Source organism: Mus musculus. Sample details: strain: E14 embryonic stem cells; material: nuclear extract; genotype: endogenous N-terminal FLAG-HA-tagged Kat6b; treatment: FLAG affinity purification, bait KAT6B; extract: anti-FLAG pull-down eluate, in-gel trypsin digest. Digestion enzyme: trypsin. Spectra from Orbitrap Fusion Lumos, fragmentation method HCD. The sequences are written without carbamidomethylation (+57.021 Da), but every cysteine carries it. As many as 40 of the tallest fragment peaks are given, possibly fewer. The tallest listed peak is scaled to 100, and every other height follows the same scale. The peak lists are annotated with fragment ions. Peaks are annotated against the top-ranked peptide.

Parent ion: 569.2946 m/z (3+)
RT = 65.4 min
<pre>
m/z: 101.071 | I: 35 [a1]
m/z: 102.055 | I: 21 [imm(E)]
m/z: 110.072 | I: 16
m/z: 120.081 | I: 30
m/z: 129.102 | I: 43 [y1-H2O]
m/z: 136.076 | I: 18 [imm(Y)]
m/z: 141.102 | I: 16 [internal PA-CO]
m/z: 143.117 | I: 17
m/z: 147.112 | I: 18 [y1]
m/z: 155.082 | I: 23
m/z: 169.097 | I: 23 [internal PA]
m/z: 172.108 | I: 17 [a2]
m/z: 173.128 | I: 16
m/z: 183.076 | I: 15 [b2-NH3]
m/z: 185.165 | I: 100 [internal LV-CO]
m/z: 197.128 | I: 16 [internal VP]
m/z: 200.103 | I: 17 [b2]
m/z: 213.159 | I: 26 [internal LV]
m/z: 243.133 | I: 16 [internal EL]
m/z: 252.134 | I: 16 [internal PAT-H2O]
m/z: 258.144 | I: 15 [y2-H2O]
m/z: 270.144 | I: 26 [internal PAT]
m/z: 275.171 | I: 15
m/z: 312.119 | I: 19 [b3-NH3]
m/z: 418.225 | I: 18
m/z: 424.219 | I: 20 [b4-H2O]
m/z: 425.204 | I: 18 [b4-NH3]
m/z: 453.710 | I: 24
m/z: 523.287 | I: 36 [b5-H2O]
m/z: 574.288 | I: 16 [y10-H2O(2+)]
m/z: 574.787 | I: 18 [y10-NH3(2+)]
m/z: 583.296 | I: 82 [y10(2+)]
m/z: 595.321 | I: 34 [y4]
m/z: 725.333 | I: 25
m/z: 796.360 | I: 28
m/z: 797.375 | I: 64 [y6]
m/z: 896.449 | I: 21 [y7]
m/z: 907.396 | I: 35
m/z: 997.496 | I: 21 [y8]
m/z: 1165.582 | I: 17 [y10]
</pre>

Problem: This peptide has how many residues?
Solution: Residues: 15.

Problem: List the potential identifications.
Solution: QAELVPATVSDYREK (confidence 0.99)